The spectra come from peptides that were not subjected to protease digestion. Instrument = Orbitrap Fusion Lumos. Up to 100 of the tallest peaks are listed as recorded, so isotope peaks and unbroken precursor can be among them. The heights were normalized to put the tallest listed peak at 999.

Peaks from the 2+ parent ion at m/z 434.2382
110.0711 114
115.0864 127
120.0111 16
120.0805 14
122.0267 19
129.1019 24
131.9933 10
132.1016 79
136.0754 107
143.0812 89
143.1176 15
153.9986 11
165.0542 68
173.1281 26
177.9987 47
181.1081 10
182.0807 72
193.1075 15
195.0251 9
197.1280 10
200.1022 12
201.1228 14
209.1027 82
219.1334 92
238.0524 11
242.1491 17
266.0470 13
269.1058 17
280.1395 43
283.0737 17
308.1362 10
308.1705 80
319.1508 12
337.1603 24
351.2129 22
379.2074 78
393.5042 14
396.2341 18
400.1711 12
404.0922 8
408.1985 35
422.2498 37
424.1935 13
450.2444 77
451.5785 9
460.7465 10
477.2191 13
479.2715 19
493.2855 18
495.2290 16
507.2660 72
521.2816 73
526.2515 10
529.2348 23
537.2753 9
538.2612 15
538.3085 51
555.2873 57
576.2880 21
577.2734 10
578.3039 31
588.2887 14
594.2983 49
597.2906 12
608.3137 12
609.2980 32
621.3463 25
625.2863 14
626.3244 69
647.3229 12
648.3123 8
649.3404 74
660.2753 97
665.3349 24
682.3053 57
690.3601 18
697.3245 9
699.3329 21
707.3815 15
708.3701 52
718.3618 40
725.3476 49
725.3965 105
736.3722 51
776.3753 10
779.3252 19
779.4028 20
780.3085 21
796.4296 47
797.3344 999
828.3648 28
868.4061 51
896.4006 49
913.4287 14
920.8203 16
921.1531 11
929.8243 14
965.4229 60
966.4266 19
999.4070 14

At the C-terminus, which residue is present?
L/I = leucine or isoleucine.

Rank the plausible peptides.
1. AAVAHAQSL (99%)

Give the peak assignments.
110.07: imm. H
115.09: a2
132.10: y1
143.08: b2
201.12: y2-18
219.13: y2
242.15: b3
280.14: int AHA
308.17: int VAH
337.16: int HAQ
379.21: int AVAH
408.20: int AHAQ
422.25: a5
424.19: int HAQS
450.24: b5
493.29: a6
521.28: b6
537.28: y5-18
538.26: y5-17
555.29: y5
608.31: y6-18
609.30: y6-17
621.35: a7
626.32: y6
649.34: b7
707.38: y7-18
708.37: y7-17
718.36: b8-18
725.40: y7
736.37: b8
779.40: y8-17
796.43: y8

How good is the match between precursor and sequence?
The calculated m/z is 434.2378, so the error is +1.0 ppm.

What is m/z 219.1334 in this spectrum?
The m/z 219.1334 peak is y2, meaning the last 2 residues (SL), charge 1+.